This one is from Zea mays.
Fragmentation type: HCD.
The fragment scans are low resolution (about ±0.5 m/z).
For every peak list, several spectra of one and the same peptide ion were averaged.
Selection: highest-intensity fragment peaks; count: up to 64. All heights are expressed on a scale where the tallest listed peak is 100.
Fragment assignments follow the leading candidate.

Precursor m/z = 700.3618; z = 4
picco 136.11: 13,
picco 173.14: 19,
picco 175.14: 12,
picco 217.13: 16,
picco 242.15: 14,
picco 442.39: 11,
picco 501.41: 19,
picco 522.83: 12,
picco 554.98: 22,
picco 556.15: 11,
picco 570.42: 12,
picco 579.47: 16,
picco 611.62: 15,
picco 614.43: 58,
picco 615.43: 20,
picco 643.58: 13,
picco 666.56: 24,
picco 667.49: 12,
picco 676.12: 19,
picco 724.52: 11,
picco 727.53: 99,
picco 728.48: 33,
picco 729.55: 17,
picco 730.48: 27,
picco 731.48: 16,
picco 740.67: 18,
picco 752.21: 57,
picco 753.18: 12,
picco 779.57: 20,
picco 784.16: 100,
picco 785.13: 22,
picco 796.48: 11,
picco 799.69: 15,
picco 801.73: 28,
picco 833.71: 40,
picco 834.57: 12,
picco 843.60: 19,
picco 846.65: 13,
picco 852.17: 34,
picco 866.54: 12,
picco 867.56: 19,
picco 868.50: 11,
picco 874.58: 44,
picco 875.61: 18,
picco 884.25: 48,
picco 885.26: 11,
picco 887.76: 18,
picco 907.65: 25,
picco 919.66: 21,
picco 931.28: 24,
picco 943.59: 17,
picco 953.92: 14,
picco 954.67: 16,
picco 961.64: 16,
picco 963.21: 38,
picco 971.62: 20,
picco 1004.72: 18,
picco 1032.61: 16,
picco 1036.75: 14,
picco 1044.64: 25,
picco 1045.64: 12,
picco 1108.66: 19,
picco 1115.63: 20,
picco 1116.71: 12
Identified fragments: y1 175.14 | b4 501.41 | y9(2+) 554.98 | y10(2+) 611.62 | b5 614.43 | b5 isotope 615.43 | y5 643.58 | y11(2+) 676.12 | b6 727.53 | b6 isotope 728.48 | y6 730.48 | y6 isotope 731.48 | y12(2+) 740.67 | y13(2+) 784.16 | y14(2+) 833.71 | y7 843.60 | b7 874.58 | b7 isotope 875.61 | y15(2+) 884.25 | y16(2+) 919.66 | b8-H2O 943.59 | b8 961.64 | y17(2+) 963.21 | y8 971.62 | b9 1032.61 | y18(2+) 1036.75 | y9 1108.66 | b10-H2O 1115.63
Suggested sequence: DRQTLLFSATVSEEIHQISHLAM(+15.99)R
Reliability: 0.99
Other contenders: none
Chemical formula: C120H196N36O39S; Bond coverage: 17 of 23; Order not shown by the fragments: D1-T4, H20-M23